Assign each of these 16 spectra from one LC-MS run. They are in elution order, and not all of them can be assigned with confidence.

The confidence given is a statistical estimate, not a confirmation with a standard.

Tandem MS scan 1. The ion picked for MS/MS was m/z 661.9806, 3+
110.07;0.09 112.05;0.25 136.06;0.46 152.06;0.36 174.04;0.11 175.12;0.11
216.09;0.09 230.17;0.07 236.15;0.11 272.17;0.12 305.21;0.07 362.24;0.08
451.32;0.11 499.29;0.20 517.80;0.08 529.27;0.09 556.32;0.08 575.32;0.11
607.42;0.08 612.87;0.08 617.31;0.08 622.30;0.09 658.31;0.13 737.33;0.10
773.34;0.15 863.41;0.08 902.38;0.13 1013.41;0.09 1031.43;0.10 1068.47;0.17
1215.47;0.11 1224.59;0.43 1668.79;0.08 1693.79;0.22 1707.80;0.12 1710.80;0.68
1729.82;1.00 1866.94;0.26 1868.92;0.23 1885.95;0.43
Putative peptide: [TMTpro]-SDDDDRSS[Phospho]DRK[TMTpro] (50%); [TMTpro]-SDDDDRS[Phospho]SDRK[TMTpro] (40%)
Protein's organism: Mus musculus
Labelled peaks under the best match: 575.32 y7-H3PO4++, 451.32 y1, 737.33 b4, 622.30 b3, 517.80 y6-H3PO4++, 607.42 y2, 305.21 tag ion

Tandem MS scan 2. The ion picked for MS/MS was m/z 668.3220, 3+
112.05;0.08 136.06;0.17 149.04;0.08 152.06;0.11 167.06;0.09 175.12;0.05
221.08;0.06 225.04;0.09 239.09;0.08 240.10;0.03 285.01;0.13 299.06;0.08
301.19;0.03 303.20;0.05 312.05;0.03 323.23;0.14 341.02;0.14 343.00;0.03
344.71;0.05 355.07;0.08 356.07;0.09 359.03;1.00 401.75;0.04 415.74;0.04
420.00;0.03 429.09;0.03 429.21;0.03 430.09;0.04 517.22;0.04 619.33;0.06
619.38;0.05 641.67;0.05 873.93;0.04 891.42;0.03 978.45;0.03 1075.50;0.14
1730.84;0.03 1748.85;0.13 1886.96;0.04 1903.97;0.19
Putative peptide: [TMTpro]-RAS[Phospho]SAAPSGSGEAESVR (45%); [TMTpro]-RASS[Phospho]AAPSGSGEAESVR (45%)
Protein's organism: Mus musculus
Labelled peaks under the best match: 1075.50 y11, 175.12 y1, 344.71 b4-H3PO4++, 415.74 b6-H3PO4++, 429.21 b5++, 978.45 y10, 301.19 b3-H3PO4++, 891.42 y9

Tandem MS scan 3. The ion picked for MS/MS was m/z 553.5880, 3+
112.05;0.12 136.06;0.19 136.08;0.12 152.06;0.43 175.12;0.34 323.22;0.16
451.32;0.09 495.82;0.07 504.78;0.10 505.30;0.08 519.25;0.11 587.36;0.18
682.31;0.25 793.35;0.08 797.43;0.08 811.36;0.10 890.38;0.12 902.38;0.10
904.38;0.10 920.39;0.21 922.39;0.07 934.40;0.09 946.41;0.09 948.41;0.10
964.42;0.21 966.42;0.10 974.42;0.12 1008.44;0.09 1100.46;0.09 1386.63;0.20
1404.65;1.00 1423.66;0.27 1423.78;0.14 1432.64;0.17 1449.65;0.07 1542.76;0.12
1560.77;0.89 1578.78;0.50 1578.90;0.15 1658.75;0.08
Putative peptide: [TMTpro]-RGS[Phospho]YEYSQER (98%)
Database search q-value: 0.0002
Protein's organism: Mus musculus
Order not shown by the fragments: R1-S3, S7-E9
Labelled peaks: 175.12 y1, 682.31 y5, 587.36 b3-H3PO4, 974.42 y7, 136.08 Imm-Y, 519.25 y4, 811.36 y6, 1100.46 y9-H3PO4, 1658.75 p, 793.35 y6-H2O

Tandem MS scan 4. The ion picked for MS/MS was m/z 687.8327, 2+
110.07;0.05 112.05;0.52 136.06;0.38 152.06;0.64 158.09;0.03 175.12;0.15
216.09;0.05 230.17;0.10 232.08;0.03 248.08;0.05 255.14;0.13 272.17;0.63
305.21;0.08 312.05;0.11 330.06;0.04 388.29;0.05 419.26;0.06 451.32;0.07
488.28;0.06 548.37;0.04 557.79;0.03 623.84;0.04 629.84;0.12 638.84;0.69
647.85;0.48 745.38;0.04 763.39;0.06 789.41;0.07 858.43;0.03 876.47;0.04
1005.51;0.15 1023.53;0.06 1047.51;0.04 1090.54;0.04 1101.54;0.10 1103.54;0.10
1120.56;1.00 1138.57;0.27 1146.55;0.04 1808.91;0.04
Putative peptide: [TMTpro]-NS[Phospho]TSSIEPR (95%)
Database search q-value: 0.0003
Order not shown by the fragments: T3-E7
Labelled peaks: 638.84 p-H3PO4++, 272.17 y2, 175.12 y1, 1005.51 b7-H3PO4, 255.14 y2-NH3, 305.21 tag ion, 789.41 y7, 488.28 b2-H3PO4, 763.39 b5-H3PO4, 419.26 b1, 876.47 b6-H3PO4, 158.09 y1-NH3, 858.43 y8-H3PO4

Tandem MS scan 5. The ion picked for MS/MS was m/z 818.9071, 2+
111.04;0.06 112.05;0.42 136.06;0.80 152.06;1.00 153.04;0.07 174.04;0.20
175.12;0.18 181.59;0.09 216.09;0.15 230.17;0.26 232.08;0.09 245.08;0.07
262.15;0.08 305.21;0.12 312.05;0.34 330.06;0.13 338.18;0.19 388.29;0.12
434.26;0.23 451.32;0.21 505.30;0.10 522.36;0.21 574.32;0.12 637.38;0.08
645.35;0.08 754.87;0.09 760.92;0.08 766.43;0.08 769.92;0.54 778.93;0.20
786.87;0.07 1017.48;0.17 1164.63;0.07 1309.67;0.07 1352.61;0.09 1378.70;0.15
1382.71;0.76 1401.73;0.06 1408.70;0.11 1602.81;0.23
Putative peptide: [TMTpro]-EAS[Phospho]AQEDAK[TMTpro] (99%)
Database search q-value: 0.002
Protein's organism: Mus musculus
Order not shown by the fragments: S3-Q5
Labelled peaks: 769.92 p-H3PO4++, 434.26 b1, 451.32 y1, 522.36 y2, 1017.48 b7-H3PO4, 305.21 tag ion, 574.32 b3-H3PO4, 505.30 b2, 645.35 b4-H3PO4, 637.38 y3, 766.43 y4

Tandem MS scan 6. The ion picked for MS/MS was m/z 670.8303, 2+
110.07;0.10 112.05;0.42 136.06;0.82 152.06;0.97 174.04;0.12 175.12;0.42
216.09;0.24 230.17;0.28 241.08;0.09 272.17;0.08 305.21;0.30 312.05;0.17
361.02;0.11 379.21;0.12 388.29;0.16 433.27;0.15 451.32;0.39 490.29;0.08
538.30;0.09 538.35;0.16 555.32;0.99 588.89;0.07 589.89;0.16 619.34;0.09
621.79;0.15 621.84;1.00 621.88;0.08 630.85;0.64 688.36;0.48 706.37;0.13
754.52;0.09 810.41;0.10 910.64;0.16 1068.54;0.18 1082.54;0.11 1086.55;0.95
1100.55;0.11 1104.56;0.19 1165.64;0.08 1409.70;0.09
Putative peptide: [TMTpro]-QGES[Phospho]PPSVR (99%)
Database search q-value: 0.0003
Protein's organism: Mus musculus
Order not shown by the fragments: P5-V8
Labelled peaks: 621.84 p-H3PO4++, 555.32 y5, 688.36 b4-H3PO4, 175.12 y1, 305.21 tag ion, 433.27 b1, 810.41 y8-H3PO4, 619.34 b3, 538.30 y5-NH3, 490.29 b2

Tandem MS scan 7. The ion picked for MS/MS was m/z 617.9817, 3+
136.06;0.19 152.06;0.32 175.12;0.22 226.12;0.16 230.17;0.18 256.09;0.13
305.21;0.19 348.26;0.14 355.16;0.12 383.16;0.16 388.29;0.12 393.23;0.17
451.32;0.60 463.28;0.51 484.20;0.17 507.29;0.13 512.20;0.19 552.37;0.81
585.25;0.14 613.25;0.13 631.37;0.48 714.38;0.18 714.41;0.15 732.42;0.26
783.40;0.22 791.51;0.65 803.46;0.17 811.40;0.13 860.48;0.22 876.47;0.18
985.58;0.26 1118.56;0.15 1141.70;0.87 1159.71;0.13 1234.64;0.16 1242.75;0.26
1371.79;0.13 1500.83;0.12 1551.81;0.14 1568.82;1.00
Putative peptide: [TMTpro]-GTPATAGSS[Phospho]GETK[TMTpro] (60%); [TMTpro]-GTPATAGS[Phospho]SGETK[TMTpro] (35%)
Protein's organism: Mus musculus
Labelled peaks under the best match: 552.37 y2, 451.32 y1, 463.28 b2, 631.37 b4, 732.42 b5, 860.48 b7, 305.21 tag ion, 803.46 b6, 714.41 b5-H2O

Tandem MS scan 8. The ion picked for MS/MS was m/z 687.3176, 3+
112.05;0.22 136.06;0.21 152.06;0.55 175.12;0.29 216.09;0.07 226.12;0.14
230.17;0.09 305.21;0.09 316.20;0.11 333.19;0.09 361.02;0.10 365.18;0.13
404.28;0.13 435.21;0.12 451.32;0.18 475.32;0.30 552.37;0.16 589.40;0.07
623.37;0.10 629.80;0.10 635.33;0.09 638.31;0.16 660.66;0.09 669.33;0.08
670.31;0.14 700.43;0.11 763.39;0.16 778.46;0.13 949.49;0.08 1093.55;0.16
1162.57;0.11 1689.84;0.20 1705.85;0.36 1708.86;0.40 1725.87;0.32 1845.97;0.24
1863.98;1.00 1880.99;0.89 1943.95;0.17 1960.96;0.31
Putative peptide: [TMTpro]-S[Phospho]RTAS[Phospho]GSSVTSLEGTR (55%); [TMTpro]-SRT[Phospho]AS[Phospho]GSSVTSLEGTR (30%)
Protein's organism: Mus musculus
Labelled peaks under the best match: 175.12 y1, 1093.55 y11, 763.39 y7, 365.18 b3++, 435.21 b5-H3PO4++, 316.20 b3-H3PO4++, 1162.57 y12-H3PO4, 333.19 y3, 305.21 tag ion, 949.49 y9

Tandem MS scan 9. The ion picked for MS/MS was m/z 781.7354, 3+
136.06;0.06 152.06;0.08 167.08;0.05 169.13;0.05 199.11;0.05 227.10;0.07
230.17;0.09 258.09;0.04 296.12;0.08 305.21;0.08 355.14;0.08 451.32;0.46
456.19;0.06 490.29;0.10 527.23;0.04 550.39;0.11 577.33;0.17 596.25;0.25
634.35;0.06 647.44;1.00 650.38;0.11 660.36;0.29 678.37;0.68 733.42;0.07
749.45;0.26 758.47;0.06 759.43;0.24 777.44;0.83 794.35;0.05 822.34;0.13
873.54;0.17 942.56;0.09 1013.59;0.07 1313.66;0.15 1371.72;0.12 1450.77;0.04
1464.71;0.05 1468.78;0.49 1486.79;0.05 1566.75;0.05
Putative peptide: [TMTpro]-GQSTVPPC[Carbamidomethyl]TAS[Phospho]PEPVK[TMTpro] (98%)
Protein's organism: Mus musculus
Order not shown by the fragments: G1-Q2, P6-S11, P12-E13
Labelled peaks: 647.44 y3, 777.44 b5, 678.37 b4, 1468.78 y11-H3PO4, 451.32 y1, 660.36 b4-H2O, 749.45 a5, 759.43 b5-H2O, 873.54 y5, 577.33 b3, 1371.72 y10-H3PO4, 550.39 y2, 650.38 a4, 490.29 b2, 942.56 y6-H3PO4, 305.21 tag ion, 355.14 int. PPC[Carbamidomethyl], 1013.59 y7-H3PO4, 227.10 int. PE, 758.47 y4-H2O, 456.19 int. PPC[Carbamidomethyl]T, 1566.75 y11, 199.11 int. PE-CO, 527.23 int. PPC[Carbamidomethyl]TA, 258.09 int. PC[Carbamidomethyl]

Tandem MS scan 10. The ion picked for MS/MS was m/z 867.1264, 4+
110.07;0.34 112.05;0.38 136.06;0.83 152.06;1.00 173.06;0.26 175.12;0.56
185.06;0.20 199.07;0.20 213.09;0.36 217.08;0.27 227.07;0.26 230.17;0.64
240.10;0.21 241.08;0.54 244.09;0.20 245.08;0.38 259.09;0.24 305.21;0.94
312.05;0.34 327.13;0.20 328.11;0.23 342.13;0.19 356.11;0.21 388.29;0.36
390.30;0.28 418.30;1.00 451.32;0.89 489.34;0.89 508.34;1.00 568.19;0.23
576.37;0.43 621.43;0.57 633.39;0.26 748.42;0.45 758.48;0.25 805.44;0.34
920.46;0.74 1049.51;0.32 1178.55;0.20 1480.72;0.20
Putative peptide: [TMTpro]-LASGDGDEEQDEET[Phospho]EDEETEDHLGK[TMTpro] (60%); [TMTpro]-LASGDGDEEQDEETEDEET[Phospho]EDHLGK[TMTpro] (35%)
Protein's organism: Mus musculus
Labelled peaks under the best match: 418.30 b1, 508.34 y2, 305.21 tag ion, 451.32 y1, 489.34 b2, 920.46 b7, 621.43 y3, 241.08 int. EE-H2O, 748.42 b5, 576.37 b3, 245.08 int. DE, 110.07 Imm-H, 805.44 b6, 1049.51 b8, 390.30 a1, 217.08 int. DE-CO, 173.06 int. GD, 227.07 int. DE-H2O, 633.39 b4, 758.48 y4, 259.09 int. EE, 1178.55 b9, 244.09 int. QD

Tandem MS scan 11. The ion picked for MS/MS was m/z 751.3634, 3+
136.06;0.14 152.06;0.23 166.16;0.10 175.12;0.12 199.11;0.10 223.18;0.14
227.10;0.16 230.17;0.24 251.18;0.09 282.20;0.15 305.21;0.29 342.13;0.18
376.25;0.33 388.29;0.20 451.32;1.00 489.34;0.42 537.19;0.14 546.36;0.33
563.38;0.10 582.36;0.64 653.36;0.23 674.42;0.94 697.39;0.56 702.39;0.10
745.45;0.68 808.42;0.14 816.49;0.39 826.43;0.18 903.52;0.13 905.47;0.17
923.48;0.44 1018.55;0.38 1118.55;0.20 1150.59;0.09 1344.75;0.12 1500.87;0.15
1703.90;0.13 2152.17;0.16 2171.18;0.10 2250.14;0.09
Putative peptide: [TMTpro]-ALGQAASDSS[Phospho]GPEDMK[TMTpro] (75%); [TMTpro]-ALGQAASDS[Phospho]SGPEDMK[TMTpro] (20%)
Protein's organism: Mus musculus
Labelled peaks under the best match: 451.32 y1, 674.42 b4, 745.45 b5, 582.36 y2, 697.39 y3, 923.48 y5, 489.34 b2, 816.49 b6, 1018.55 b8, 546.36 b3, 376.25 b1, 305.21 tag ion, 826.43 y4, 342.13 int. PED, 905.47 y5-H2O, 227.10 int. PE, 808.42 y4-H2O, 903.52 b7, 199.11 int. PE-CO

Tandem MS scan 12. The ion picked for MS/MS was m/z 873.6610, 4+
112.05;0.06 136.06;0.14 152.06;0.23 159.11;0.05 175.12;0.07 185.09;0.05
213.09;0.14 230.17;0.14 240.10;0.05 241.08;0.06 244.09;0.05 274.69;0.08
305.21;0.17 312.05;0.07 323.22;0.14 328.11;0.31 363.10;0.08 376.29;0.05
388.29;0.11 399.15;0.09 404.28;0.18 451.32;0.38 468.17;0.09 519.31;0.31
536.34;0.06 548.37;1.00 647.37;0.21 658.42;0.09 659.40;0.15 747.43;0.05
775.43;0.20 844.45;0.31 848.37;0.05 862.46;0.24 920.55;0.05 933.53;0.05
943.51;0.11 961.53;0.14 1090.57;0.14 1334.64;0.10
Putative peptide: [TMTpro]-VDQQSVEEDQS[Phospho]TGETDPDDASVVQPK[TMTpro] (30%); [TMTpro]-VDQQSVEEDQSTGETDPDDAS[Phospho]VVQPK[TMTpro] (30%); [TMTpro]-VDQQSVEEDQSTGET[Phospho]DPDDASVVQPK[TMTpro] (15%); [TMTpro]-VDQQSVEEDQST[Phospho]GETDPDDASVVQPK[TMTpro] (15%)
Protein's organism: Mus musculus
Labelled peaks under the best match: 548.37 y2, 451.32 y1, 328.11 int. DPD, 519.31 b2, 844.45 b5-H2O, 862.46 b5, 647.37 b3, 775.43 b4, 404.28 b1, 305.21 tag ion, 659.40 y3-NH3, 961.53 b6, 1090.57 b7, 213.09 int. DP, 943.51 b6-H2O, 1334.64 b9, 399.15 int. PDDA, 658.42 y3-H2O, 274.69 y2++, 185.09 int. DP-CO, 244.09 int. DQ, 376.29 a1, 933.53 a6, 747.43 a4

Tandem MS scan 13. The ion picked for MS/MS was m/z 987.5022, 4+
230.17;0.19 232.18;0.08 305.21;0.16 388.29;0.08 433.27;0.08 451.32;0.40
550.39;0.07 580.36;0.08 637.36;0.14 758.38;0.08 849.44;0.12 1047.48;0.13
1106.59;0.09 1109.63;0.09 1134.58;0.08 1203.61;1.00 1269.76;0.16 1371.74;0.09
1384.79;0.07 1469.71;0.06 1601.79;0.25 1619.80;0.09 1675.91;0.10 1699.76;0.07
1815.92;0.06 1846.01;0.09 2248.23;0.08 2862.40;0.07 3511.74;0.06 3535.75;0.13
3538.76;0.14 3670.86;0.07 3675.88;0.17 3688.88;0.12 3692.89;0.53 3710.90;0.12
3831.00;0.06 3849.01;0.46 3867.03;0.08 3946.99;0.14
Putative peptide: [TMTpro]-QGFPDRES[Phospho]PVSDLTSTGLYQDK[TMTpro]QEEK[TMTpro] (95%)
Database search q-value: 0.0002
Protein's organism: Mus musculus
Order not shown by the fragments: G2-F3, P4-D5, R6-E7, S8-D12, L13-T16, G17-L18, Y19-Q20, K22-Q23
Labelled peaks: 1203.61 b8-H3PO4, 451.32 y1, 1601.79 b12-H3PO4, 1269.76 y5, 305.21 tag ion, 3946.99 p, 637.36 b3, 849.44 b5, 1675.91 y8, 1619.80 b23++, 1106.59 a7, 1846.01 y10, 580.36 y2, 2248.23 y14, 1134.58 b7, 433.27 b1, 1384.79 y6, 1699.76 b12, 1815.92 b14-H3PO4

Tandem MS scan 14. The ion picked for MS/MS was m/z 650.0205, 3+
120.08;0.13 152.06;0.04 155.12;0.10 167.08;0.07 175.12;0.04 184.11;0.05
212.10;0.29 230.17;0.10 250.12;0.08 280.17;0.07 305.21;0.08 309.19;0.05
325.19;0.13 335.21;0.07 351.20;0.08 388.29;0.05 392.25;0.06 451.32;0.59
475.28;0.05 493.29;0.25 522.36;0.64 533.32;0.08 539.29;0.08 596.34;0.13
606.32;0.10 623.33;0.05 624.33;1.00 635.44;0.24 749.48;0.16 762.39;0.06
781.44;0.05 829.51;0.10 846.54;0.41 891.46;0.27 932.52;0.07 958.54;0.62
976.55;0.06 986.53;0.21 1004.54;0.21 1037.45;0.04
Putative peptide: [TMTpro]-STMPTS[Phospho]LPNLAK[TMTpro] (55%); [TMTpro]-STMPT[Phospho]SLPNLAK[TMTpro] (40%)
Protein's organism: Mus musculus
Labelled peaks under the best match: 624.33 b3, 522.36 y2, 451.32 y1, 846.54 y5, 212.10 int. PN, 891.46 b6-H3PO4, 493.29 b2, 635.44 y3, 1004.54 b7-H3PO4, 749.48 y4, 325.19 int. LPN, 596.34 a3, 829.51 y5-NH3, 606.32 b3-H2O, 305.21 tag ion, 392.25 b1, 184.11 int. PN-CO, 475.28 b2-H2O

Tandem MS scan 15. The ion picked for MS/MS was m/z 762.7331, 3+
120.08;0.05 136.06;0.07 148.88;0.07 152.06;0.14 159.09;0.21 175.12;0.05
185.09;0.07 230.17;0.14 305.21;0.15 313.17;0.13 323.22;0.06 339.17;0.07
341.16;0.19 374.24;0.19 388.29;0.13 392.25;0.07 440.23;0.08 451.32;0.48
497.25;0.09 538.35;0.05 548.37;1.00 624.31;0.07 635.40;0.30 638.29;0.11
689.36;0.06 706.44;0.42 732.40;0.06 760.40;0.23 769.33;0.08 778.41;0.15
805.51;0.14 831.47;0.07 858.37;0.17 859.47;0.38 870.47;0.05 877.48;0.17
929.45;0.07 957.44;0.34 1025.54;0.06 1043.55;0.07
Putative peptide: [TMTpro]-SPS[Phospho]MAVPSPGWVASPK[TMTpro] (95%); [TMTpro]-S[Phospho]PSMAVPSPGWVASPK[TMTpro] (5%)
Protein's organism: Mus musculus
Order not shown by the fragments: P2-A5, P7-W11
Labelled peaks under the best match: 548.37 y2, 451.32 y1, 706.44 y4, 859.47 b6-H3PO4, 957.44 b6, 635.40 y3, 760.40 b5-H3PO4, 159.09 Imm-W, 341.16 int. PGW, 858.37 b5, 305.21 tag ion, 805.51 y5, 638.29 b3-H2O, 440.23 int. PGWV, 769.33 b4-H2O, 339.17 int. PSPG, 185.09 int. PS, 1043.55 b8-H3PO4, 624.31 int. PSPGWV, 392.25 b1, 929.45 a6, 689.36 b4-H3PO4

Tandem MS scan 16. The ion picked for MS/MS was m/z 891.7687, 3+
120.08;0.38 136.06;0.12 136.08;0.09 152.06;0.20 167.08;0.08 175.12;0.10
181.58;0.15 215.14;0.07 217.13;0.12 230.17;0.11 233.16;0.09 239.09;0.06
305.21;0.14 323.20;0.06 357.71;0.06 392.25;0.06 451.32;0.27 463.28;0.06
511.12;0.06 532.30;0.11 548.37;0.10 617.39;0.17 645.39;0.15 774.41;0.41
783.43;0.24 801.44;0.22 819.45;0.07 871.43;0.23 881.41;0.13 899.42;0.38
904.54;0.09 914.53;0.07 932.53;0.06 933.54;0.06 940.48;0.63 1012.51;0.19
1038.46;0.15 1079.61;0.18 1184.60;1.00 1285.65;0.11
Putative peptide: [TMTpro]-SAS[Phospho]LSSLFITPFPS[Phospho]PNSSLTR (95%)
Protein's organism: Mus musculus
Order not shown by the fragments: S3-F12, P13-S14, P15-T20
Labelled peaks: 1184.60 y11-H3PO4, 940.48 y9-H3PO4, 774.41 y7, 899.42 b6-H2O, 120.08 Imm-F, 1012.51 b7-H2O, 1079.61 b8-H3PO4, 1038.46 y9, 645.39 b4-H3PO4, 305.21 tag ion, 532.30 b3-H3PO4, 1285.65 y12-H3PO4, 175.12 y1, 819.45 b6-H3PO4, 215.14 int. IT, 463.28 b2, 392.25 b1, 933.54 b7-H3PO4 isotope, 932.53 b7-H3PO4

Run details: In terms of species, the sample is from Mus musculus. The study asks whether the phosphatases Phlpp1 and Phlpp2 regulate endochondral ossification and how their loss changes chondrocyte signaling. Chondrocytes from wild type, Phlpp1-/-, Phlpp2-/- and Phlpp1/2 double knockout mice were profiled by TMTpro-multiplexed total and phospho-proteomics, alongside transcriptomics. Sample conditions: material: chondrocytes; extract: phosphopeptide enriched (Fe-NTA); fraction: 06. The proteins had been digested by trypsin. Tandem mass spectra were obtained on Orbitrap Fusion Lumos.